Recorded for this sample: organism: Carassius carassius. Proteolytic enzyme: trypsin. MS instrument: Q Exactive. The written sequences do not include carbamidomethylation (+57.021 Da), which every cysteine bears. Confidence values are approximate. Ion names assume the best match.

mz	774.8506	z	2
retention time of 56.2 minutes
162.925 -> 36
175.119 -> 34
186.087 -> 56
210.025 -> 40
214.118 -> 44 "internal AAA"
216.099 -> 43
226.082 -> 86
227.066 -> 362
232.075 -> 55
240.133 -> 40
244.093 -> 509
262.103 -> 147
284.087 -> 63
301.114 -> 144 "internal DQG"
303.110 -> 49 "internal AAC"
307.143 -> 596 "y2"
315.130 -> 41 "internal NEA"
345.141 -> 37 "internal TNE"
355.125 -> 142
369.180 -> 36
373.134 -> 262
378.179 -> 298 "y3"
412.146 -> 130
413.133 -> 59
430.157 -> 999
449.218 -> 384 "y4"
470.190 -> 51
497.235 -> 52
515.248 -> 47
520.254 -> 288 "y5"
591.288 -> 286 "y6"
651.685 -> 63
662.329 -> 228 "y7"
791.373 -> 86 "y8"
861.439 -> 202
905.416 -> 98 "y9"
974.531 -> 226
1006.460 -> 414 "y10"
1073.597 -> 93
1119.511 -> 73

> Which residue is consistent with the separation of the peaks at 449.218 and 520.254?
Peak-to-peak difference 71.036; matches alanine (A), residue mass 71.037.

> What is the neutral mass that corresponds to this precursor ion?
Evaluating 2 × (m/z − 1.00728) gives 1547.687 Da.

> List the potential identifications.
1. [Acetyl]-TDQGVTNEAAAAACK (almost certain)

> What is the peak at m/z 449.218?
The annotation at m/z 449.218 is y4, which stands for the last 4 residues (AACK), charge 1+.

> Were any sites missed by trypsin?
The peptide contains none.

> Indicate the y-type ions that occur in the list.
y2, y3, y4, y5, y6, y7, y8, y9 and y10.